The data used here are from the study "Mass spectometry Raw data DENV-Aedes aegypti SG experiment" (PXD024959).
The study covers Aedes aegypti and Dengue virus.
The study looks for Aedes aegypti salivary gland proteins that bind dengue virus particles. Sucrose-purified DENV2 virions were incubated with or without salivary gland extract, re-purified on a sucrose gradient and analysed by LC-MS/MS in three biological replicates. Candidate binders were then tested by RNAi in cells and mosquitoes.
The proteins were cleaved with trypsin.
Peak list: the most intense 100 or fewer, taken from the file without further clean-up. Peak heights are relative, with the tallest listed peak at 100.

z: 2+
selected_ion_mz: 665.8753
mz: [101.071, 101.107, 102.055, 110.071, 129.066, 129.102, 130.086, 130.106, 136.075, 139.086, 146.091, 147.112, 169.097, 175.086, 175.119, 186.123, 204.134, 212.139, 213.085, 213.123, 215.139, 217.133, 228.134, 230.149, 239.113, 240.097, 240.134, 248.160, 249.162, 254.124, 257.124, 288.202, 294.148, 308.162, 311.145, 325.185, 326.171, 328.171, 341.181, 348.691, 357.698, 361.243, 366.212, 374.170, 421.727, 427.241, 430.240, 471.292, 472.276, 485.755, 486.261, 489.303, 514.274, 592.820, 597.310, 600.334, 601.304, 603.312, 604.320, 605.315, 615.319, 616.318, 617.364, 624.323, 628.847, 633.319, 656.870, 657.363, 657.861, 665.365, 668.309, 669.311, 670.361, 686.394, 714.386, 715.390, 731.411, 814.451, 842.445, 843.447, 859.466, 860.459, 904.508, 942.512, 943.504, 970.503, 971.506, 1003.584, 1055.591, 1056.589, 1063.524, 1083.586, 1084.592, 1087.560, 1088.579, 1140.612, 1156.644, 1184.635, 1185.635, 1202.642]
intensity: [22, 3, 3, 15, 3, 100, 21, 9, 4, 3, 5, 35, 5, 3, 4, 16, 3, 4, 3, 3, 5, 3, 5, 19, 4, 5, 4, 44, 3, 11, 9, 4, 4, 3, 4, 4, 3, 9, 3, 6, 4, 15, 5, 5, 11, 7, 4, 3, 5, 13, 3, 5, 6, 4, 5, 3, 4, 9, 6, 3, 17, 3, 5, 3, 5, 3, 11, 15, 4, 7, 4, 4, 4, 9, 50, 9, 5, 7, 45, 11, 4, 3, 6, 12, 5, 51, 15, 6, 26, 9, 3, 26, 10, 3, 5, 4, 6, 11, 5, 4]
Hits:
  [+57.0215]-NRVSTVQQLTK [0.75]
  another sequence or form [0.25]
Neutral mass: 1329.736 Da
Ion assignments: 129.102 y1-H2O | 970.503 b8 | 714.386 b6 | 842.445 b7 | 248.160 y2 | 147.112 y1 | 1083.586 b9 | 1055.591 a9 | 101.071 Q immonium | 130.086 y1-NH3 | 230.149 y2-H2O | 615.319 b5 | 361.243 y3 | 971.506 b8 13C | 657.363 precursor-NH3^2 | 485.755 b8^2 | 942.512 a8 | 1184.635 b10 | 656.870 precursor-H2O^2 | 421.727 b7^2 | 843.447 b7 13C | 1084.592 b9 13C | 715.390 b6 13C | 1056.589 a9 13C | 257.124 internal QQ | 686.394 a6 | 130.106 y1-H2O 13C | 328.171 b2 | 427.241 b3 | 814.451 a7 | 514.274 b4 | 1156.644 a10 | 1003.584 y9 | 904.508 y8 | 348.691 b6-H2O^2 | 597.310 b5-H2O | 489.303 y4 | 472.276 y4-NH3 | 617.364 y5 | 228.134 internal VQ | 215.139 internal LT | 1185.635 b10 13C | 657.861 precursor-NH3^2 13C | 357.698 b6^2 | 592.820 b10^2 | 311.145 b2-NH3 | 600.334 y5-NH3 | 486.261 b8^2 13C | 616.318 b5 13C | 249.162 y2 13C | 471.292 y4-H2O | 101.107 K immonium | 308.162 b5^2